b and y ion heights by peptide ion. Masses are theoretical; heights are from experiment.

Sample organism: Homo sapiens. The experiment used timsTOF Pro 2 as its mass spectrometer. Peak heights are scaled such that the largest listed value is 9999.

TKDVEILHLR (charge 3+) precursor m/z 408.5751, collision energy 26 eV
213.135[5810] "y3++"
230.150[4189] "b2+"
269.677[9521] "y4++"
288.203[3427] "y2+"
345.177[1047] "b3+"
425.262[5239] "y3+"
538.346[9999] "y4+"
573.288[1047] "b5+"
651.430[6474] "y5+"
780.473[5331] "y6+"
994.568[1904] "y8+"

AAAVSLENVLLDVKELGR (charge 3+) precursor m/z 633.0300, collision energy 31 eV
301.685[5712] "y5++"
345.224[9999] "y3+"
400.219[2619] "b5+"
465.274[5795] "y8++"
474.267[873] "y4+"
571.351[2142] "y10++"
602.362[4602] "y5+"
628.372[8490] "y11++"
692.893[873] "y12++"
749.435[3650] "y13++"
792.951[6825] "y14++"
816.457[873] "y7+"
929.541[873] "y8+"
1042.625[4206] "y9+"
1141.694[793] "y10+"

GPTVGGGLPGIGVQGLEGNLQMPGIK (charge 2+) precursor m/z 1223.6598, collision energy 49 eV
355.198[6093] "b4+"
412.219[5288] "b5+"
414.271[6552] "y4+"
469.241[9999] "b6+"
526.262[1379] "b7+"
545.312[3217] "y5+"
639.346[5629] "b8+"
793.420[4482] "b10+"
906.504[8158] "b11+"
963.526[2759] "b12+"
1062.594[2644] "b13+"
1086.561[1379] "y10+"
1247.674[2413] "b15+"
1256.667[2988] "y12+"
1540.815[4826] "y15+"

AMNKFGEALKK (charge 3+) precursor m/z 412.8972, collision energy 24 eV
275.208[6713] "y2+"
459.329[6000] "y4+"
460.782[8857] "y8++"
517.803[9999] "y9++"
645.393[8857] "y6+"
792.461[6572] "y7+"
920.556[3999] "y8+"
1034.599[3000] "y9+"

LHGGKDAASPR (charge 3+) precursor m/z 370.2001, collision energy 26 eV
251.150[9999] "b2+"
272.172[4887] "y2+"
359.204[5776] "y3+"
365.193[5556] "b4+"
401.214[8666] "y8++"
430.241[9887] "y4+"
498.254[5556] "y10++"
501.278[7778] "y5+"
616.305[5444] "y6+"
801.421[1111] "y8+"
858.443[1111] "y9+"

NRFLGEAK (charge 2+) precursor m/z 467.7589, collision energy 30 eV
271.151[3620] "b2+"
404.214[7070] "y4+"
418.220[4138] "b3+"
517.298[6894] "y5+"
531.304[8446] "b4+"
588.325[7070] "b5+"
664.366[1723] "y6+"
717.368[9999] "b6+"
788.405[7411] "b7+"

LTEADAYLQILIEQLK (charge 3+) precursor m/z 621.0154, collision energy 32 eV
372.237[6459] "y6++"
388.255[3076] "y3+"
517.298[9999] "y4+"
530.246[1538] "b5+"
630.382[9535] "y5+"
743.466[6308] "y6+"
764.346[7690] "b7+"
856.550[4921] "y7+"
877.430[1538] "b8+"
984.609[4921] "y8+"

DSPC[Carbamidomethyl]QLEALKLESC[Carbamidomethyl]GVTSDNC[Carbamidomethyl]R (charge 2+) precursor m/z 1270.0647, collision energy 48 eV
449.193[6816] "y3+"
901.372[2500] "b8+"
1014.456[9999] "b9+"
1155.452[2954] "y10+"
1284.494[7499] "y11+"
1384.678[2273] "b12+"
1397.578[7270] "y12+"